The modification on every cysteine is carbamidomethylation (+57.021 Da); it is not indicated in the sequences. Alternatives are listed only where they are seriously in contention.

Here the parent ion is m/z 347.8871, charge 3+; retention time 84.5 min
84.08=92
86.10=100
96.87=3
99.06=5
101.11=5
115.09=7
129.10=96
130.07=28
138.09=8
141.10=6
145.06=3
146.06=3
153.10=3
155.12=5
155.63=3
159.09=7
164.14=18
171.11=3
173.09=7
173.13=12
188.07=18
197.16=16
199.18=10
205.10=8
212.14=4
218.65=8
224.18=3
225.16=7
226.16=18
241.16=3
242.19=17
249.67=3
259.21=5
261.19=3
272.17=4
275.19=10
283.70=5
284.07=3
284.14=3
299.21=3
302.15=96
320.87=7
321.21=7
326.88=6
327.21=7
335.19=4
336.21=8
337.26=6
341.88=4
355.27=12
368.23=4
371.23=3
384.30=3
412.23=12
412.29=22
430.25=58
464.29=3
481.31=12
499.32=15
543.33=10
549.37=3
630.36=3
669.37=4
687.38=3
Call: KLIGSIKPW [confident]
Theoretical neutral mass: 1040.6383 Da; Intensity explained: 62%; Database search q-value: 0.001; Species: Saccharomyces cerevisiae; Cleavage: one end was not made by the enzyme; Order not shown by the fragments: K1-L2
Explained peaks: 86.10 immonium L/I | 302.15 y_2 | 84.08 immonium K-NH3 | 430.25 y_3 | 412.29 b_4 | 226.16 int. KP | 242.19 b_2 | 499.32 b_5 | 412.23 y_3-H2O | 481.31 b_5-H2O | 355.27 b_3 | 543.33 y_4 | 205.10 y_1 | 225.16 b_2-NH3 | 159.09 immonium W | 337.26 b_3-H2O | 101.11 a_1 | 272.17 y_4++ | 335.19 y_6-H2O++ | 341.88 parent-H2O+++ | 669.37 y_6-H2O | 224.18 b_2-H2O | 687.38 y_6 | 145.06 int. GS | 241.16 b_5-H2O++ | 630.36 y_5 | 171.11 int. IG | 371.23 int. LIGS | 384.30 a_4 | 284.14 y_2-H2O

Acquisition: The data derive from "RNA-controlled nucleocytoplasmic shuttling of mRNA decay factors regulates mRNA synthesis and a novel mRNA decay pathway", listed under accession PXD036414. The biological material was derived from Saccharomyces cerevisiae. Cleavage enzyme: trypsin. The mass spectrometer used was Q Exactive, with HCD as the fragmentation method.